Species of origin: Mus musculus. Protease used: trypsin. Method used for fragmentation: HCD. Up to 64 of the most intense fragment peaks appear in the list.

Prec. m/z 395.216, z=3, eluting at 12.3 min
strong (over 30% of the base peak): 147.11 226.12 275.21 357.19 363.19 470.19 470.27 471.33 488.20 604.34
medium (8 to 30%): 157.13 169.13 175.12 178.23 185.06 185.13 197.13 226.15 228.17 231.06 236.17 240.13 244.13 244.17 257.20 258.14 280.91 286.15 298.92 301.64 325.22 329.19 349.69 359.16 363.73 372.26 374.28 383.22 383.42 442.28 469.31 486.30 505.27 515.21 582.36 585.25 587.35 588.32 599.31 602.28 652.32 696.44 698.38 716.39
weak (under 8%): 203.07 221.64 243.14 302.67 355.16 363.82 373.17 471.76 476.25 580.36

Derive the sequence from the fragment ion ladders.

The 3+ precursor at m/z 395.216 corresponds to a neutral mass of 1182.626 Da.

Reading the y ions from the C-terminus, with water plus a proton (19.018) as the start:
y1 147.11: +128.09 = K
y2 275.21: +128.10 = K
y3 374.28: +99.07 = V
y4 471.33: +97.05 = P
y6 696.44: +225.11 = a gap that may be P + Q (this step gives no order)
Gap between the last y ion and the whole peptide (MH+): 487.19 = a gap that this step does not resolve

b-ion ladder, read starting at the N-terminus, from a single proton (1.007):
b2 231.06: +230.05 = tentatively D + D
b3 359.16: +128.10 = K
b4 488.20: +129.04 = E
b5 585.25: +97.05 = P

Given the precursor mass, the b ion at 585.25 and the y ion at 471.33 break bonds that are 128.06 apart: Q

Partial sequence: [230.05 Da]KEPQPVKK.

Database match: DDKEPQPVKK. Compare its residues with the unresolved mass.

DD accounts for the 230.05 gap (calc. 230.054).
Its calculated mass is 1182.624 Da, and the precursor gives 1182.626.

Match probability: 99%
Ions assigned: y1 147.11, a2 203.07, b2 231.06, y4^2 236.17, y2-H2O 257.20, y2 275.21, internal PVK 325.22, internal EPQ 355.16, b3 359.16, internal DKE 373.17, y3 374.28, b4-H2O 470.19, y4 471.33, b4 488.20, y5-NH3 582.36, b5 585.25, y6 696.44
Another precursor seems to contribute: REAIETNKPK, charge 3, m/z 395.89; its peaks: y2 244.17, b2 286.15, b3 357.19, y3 372.26, b4 470.27, y4 486.30, y5 587.35, b5 599.31, y6 716.39